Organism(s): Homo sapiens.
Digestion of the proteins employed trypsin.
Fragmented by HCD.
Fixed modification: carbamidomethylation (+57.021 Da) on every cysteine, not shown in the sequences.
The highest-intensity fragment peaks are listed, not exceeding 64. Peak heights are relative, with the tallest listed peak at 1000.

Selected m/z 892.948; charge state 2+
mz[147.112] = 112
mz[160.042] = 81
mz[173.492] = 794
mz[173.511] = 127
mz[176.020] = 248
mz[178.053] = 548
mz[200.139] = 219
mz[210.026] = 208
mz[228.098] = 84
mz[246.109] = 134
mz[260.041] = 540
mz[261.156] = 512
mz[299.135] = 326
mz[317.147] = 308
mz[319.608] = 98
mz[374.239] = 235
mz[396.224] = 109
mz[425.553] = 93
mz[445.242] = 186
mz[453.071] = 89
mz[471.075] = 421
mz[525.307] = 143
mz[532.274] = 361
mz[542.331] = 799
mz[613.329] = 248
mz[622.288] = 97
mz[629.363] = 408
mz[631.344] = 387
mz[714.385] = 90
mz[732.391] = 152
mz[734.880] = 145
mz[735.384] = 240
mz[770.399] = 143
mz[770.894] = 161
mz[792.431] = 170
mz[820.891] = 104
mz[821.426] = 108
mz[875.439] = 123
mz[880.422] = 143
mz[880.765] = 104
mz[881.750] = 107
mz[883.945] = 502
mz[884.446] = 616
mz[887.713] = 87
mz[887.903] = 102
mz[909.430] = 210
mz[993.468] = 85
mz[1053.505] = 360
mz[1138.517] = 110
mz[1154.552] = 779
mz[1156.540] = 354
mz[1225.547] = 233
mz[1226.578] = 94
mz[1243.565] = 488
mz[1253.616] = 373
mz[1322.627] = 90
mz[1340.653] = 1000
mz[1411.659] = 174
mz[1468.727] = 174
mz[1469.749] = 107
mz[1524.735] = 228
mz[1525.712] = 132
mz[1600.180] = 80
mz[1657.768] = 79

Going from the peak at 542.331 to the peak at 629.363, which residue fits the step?
The gap is 87.032, which matches serine (S), residue mass 87.032.

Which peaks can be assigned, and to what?
y1 at 147.112, y2 at 261.156, y3 at 374.239, y5 at 542.331, y6 at 629.363, y7 at 792.431, y9 at 1053.505, y10 at 1154.552, y11 at 1253.616, y12 at 1340.653, y13 at 1468.727, y13 2+ at 734.880, y14 2+ at 770.399, b3 at 246.109, b4 at 317.147, b5 at 445.242, b6 at 532.274, b7 at 631.344, b8 at 732.391, b10 at 993.468, b11 at 1156.540, b12 at 1243.565, b12 2+ at 622.288, b14 at 1411.659, b15 at 1524.735, y5-NH3 at 525.307, b3-H2O at 228.098, b4-H2O at 299.135, b7-H2O at 613.329, b8-H2O at 714.385, b11-H2O at 1138.517, b12-H2O at 1225.547, b13-H2O at 1322.627, precursor-H2O 2+ at 883.945, precursor-NH3 2+ at 884.446, AK internal at 200.139, PALN internal at 396.224, y13 2+ isotope at 735.384, y14 2+ isotope at 770.894

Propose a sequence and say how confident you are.
SGTAKSVTCTYSPALNK
Certainty: near certain

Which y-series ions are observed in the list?
y1, y2, y3, y5, y6, y7, y9, y10, y11, y12, y13 and y14.

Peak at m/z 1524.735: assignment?
m/z 1524.735 is assigned as b15, that is, the first 15 residues (SGTAKSVTCTYSPAL), charge 1+.

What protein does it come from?
Cellular tumor antigen p53 (TP53, P04637), residues 116 to 132.